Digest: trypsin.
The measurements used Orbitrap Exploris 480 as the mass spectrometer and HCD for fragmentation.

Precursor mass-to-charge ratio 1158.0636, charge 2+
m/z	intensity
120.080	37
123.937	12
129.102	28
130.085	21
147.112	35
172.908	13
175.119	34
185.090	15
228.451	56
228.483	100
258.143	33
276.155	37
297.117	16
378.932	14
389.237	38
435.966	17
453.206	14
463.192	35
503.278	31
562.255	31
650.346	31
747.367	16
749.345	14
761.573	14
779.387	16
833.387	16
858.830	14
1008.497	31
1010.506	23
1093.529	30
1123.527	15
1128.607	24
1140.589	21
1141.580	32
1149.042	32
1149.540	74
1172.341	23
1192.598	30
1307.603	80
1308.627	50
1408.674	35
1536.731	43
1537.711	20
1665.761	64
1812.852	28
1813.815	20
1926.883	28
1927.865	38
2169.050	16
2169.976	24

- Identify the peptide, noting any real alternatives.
  (pyro)-QANPSVLERDVDTQEFNLEK
Chance of being right: 99%

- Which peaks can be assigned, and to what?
  - 147.112: y1
- 276.155: y2
- 389.237: y3
- 503.278: y4
- 650.346: y5
- 779.387: y6
- 1008.497: y8
- 1123.527: y9
- 747.367: y12++
- 297.117: b3
- 1093.529: b10
- 1192.598: b11
- 1307.603: b12
- 1408.674: b13
- 1536.731: b14
- 1665.761: b15
- 833.387: b15++
- 1812.852: b16
- 1926.883: b17
- 2169.050: b19
- 129.102: y1-H2O
- 130.085: y1-NH3
- 258.143: y2-H2O
- 463.192: b5-H2O
- 562.255: b6-H2O
- 1149.042: p-H2O++
- 1149.540: p-NH3++
- 120.080: immonium F